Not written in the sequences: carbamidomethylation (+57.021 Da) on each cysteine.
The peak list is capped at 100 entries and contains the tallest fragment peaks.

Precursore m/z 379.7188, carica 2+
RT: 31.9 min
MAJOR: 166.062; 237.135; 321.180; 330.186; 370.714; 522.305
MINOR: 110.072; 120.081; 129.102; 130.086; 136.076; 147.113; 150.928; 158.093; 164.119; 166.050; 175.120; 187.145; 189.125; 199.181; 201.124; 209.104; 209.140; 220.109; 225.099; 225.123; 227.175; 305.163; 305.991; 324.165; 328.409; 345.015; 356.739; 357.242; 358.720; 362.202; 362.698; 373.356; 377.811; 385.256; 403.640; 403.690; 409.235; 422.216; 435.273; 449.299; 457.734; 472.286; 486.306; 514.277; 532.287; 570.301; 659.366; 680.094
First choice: VHSLFR
P(correct): 0.85
Monoisotopic mass: 757.4235 Da | Precursor error: -0.6 ppm | Explained intensity: 71% | Cleavages seen: 4 of 5 | Source protein: Spliceosome associated factor 3, U4/U6 recycling protein (SART3, Q15020) | Protein positions: 247-252 | Species: Homo sapiens | Measured neutral mass: 757.423 Da | Residues the ladder does not order: L4-F5
Assigned peaks:
m/z 110.072: Imm-H
m/z 120.081: Imm-F
m/z 158.093: y1-NH3
m/z 175.120: y1
m/z 201.124: internal SL
m/z 209.140: a2
m/z 225.099: internal HS
m/z 237.135: b2
m/z 305.163: y2-NH3
m/z 321.180: y5-H2O++
m/z 324.165: b3
m/z 330.186: y5++
m/z 370.714: precursor-H2O++
m/z 435.273: y3
m/z 522.305: y4
m/z 659.366: y5

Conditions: Species of origin: Homo sapiens. Enzymatic digestion was performed using trypsin. The data were collected using HCD fragmentation.